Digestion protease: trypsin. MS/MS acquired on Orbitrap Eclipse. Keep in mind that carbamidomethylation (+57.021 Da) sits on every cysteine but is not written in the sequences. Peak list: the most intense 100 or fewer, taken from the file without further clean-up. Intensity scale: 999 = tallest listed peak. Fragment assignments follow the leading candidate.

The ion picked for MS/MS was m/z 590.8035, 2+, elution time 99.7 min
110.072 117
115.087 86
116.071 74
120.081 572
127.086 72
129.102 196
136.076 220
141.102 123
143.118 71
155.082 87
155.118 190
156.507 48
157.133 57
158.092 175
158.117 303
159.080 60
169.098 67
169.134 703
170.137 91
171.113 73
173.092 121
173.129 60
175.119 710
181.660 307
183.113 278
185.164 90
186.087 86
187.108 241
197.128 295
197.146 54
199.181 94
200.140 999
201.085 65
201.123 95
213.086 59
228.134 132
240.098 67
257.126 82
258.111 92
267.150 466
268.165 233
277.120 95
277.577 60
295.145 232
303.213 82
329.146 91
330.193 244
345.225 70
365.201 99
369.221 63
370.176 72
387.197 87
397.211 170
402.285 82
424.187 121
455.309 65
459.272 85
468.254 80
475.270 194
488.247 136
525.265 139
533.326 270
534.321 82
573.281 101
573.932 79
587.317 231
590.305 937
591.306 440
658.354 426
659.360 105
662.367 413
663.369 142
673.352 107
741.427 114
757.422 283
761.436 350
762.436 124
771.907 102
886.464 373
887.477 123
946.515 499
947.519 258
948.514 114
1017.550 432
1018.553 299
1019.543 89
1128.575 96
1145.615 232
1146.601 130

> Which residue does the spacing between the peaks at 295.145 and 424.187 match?
The gap comes to 129.042. The residue that fits is glutamate (E), residue mass 129.043.

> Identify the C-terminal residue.
R, that is, arginine.

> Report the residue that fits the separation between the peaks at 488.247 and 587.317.
The residue matching the gap of 99.070 is valine (V), residue mass 99.068.

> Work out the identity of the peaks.
175.119	y1
120.081	imm F
267.150	a2
658.354	y6
886.464	y8
757.422	y7
295.145	b2
587.317	y5
158.092	y1-NH3
488.247	y4
424.187	b3
659.360	y6+i
387.197	y3
370.176	y3-NH3

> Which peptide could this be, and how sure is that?
FFEVAVTPDR, high
Likely also present: NLPVAEQAGQVEMVKR [z=3] - b2 228.134, y2 303.213, y3 402.285, y4 533.326, y5 662.367, y6 761.436, y8 946.515, y9 1017.550, y10 1145.615